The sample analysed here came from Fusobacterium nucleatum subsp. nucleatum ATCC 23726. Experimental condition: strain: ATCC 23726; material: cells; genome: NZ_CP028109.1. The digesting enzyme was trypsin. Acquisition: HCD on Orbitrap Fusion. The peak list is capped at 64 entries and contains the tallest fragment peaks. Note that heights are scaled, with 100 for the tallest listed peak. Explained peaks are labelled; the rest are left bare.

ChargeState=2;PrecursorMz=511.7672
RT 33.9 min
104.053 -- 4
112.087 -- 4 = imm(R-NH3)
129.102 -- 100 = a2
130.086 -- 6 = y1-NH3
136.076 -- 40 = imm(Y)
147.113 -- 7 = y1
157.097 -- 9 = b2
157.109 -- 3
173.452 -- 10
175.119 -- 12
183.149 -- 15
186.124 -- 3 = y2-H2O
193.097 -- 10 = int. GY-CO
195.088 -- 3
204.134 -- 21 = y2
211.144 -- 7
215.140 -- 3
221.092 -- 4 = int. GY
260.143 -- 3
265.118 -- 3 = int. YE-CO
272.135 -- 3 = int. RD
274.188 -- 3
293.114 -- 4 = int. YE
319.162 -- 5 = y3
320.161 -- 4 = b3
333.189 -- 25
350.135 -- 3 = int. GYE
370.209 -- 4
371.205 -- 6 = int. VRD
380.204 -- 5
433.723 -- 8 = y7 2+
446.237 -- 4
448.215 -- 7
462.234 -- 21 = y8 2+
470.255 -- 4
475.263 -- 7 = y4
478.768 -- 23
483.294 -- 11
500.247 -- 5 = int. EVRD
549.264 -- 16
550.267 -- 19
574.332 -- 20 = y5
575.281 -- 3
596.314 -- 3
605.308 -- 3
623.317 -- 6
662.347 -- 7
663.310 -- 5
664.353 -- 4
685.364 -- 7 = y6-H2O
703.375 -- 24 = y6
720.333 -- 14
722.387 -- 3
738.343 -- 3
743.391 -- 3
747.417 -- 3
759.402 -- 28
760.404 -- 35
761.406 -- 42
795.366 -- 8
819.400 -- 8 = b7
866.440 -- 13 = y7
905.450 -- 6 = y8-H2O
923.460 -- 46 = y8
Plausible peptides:
1. VGYEVRDGK (confidence 99%)
Modifications: none; Calculated mass: 1021.5193 Da; Error: +0.6 ppm; Backbone bonds with an ion: 8 of 8; Taxon: Fusobacterium nucleatum; Residues whose order the peaks leave open: none